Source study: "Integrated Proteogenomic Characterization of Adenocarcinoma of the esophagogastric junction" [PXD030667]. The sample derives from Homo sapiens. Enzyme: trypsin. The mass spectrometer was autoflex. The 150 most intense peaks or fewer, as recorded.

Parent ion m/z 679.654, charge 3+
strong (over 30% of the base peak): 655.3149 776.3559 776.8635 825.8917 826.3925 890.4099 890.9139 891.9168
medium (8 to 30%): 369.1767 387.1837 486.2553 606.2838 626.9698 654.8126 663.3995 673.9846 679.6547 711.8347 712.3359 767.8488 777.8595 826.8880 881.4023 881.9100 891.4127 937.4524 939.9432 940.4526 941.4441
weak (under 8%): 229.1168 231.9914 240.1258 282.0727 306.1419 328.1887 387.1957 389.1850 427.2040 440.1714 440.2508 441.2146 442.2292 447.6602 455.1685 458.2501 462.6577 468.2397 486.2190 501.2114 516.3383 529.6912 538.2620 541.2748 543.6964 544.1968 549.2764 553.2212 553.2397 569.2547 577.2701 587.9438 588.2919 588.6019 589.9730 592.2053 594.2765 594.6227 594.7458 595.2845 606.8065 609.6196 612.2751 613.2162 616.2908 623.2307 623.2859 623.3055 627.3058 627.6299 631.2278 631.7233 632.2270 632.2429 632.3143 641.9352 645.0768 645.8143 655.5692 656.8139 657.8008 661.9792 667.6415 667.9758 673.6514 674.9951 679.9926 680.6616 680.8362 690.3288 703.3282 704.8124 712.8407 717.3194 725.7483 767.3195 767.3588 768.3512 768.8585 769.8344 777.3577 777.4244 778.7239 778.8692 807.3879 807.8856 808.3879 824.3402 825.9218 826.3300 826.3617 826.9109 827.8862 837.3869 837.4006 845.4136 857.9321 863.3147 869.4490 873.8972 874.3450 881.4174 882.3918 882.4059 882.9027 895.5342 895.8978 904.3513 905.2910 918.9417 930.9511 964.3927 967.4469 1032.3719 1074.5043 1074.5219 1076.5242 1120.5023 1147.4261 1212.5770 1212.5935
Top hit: GTVEVENPHHC(cam)DFLNLR [firm, 99%]
Modified residues: carbamidomethylation on C11
Chemical formula: C87H133N27O28S
Monoisotopic mass: 2035.9534 Da
Organism: Homo sapiens
Termini: one end was not made by the enzyme
Order taken from the database: G1-T2, D12-R17
Explained peaks: 777.4244: y6; 937.4524: y7; 1074.5219: y8; 606.2838: y9 2+; 654.8126: y10 2+; 711.8347: y11 2+; 776.3559: y12 2+; 825.8917: y13 2+; 890.4099: y14 2+; 939.9432: y15 2+; 626.9698: y15 3+; 387.1837: b4; 486.2553: b5; 826.3925: b8; 645.8143: y10-H2O 2+; 703.3282: y11-NH3 2+; 767.3588: y12-H2O 2+; 767.8488: y12-NH3 2+; 881.4174: y14-H2O 2+; 930.9511: y15-H2O 2+; 369.1767: b4-H2O; 468.2397: b5-H2O; 808.3879: b8-H2O; 673.6514: precursor-H2O 3+; 673.9846: precursor-NH3 3+; 679.6547: precursor 3+; 229.1168: internal VE; 486.2190: internal NPHH; 627.3058: y15 3+ isotope; 679.9926: precursor 3+ isotope; 712.3359: y11 2+ isotope; 712.8407: y11 2+ 2nd isotope; 768.3512: y12-NH3 2+ isotope; 768.8585: y12-NH3 2+ 2nd isotope; 776.8635: y12 2+ isotope; 890.9139: y14 2+ isotope; 891.4127: y14 2+ 2nd isotope; 891.9168: y14 2+ 3rd isotope; 940.4526: y15 2+ isotope